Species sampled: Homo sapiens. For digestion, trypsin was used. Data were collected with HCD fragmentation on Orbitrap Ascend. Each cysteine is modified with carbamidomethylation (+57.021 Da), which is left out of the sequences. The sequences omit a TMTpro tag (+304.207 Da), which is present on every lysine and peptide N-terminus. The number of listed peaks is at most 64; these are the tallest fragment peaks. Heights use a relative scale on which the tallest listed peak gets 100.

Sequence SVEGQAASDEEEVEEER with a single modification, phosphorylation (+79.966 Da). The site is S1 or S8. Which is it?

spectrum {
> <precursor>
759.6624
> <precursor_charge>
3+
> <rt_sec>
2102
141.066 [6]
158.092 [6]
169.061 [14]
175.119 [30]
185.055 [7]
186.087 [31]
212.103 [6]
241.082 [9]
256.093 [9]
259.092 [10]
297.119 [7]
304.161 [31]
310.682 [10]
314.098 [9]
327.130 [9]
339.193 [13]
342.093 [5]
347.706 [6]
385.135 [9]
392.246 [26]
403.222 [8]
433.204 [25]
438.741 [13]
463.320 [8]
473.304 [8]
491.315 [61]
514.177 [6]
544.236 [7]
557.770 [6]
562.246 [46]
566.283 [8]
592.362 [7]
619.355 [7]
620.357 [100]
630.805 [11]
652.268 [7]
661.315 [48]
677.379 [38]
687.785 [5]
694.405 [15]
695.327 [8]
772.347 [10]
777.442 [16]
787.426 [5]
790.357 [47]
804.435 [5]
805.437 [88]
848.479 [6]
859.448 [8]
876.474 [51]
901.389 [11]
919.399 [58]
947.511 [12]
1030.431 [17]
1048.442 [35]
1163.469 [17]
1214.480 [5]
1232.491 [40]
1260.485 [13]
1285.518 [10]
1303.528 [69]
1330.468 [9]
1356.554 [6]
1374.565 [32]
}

Answer: S8 (SVEGQAAS[Phospho]DEEEVEEER). Ion(s) b2 at 491.315, b3 at 620.357 and b5 at 805.437: match for S8, no match for S1.

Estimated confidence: confident
Ion assignments: 158.092 -> y1-17, 175.119 -> y1, 186.087 -> internal GQ, 241.082 -> internal EE-18, 259.092 -> internal EE, 304.161 -> y2, 392.246 -> b1, 433.204 -> y3, 463.320 -> a2, 473.304 -> b2-18, 491.315 -> b2, 544.236 -> y4-18, 562.246 -> y4, 592.362 -> a3, 620.357 -> b3, 652.268 -> y11-98(2+), 661.315 -> y5, 677.379 -> b4, 687.785 -> y12-98(2+), 772.347 -> y6-18, 777.442 -> a5, 787.426 -> b5-18, 790.357 -> y6, 805.437 -> b5, 848.479 -> a6, 859.448 -> b6-17, 876.474 -> b6, 901.389 -> y7-18, 919.399 -> y7, 947.511 -> b7, 1030.431 -> y8-18, 1048.442 -> y8, 1163.469 -> y9, 1232.491 -> y10-98, 1303.528 -> y11-98, 1330.468 -> y10, 1374.565 -> y12-98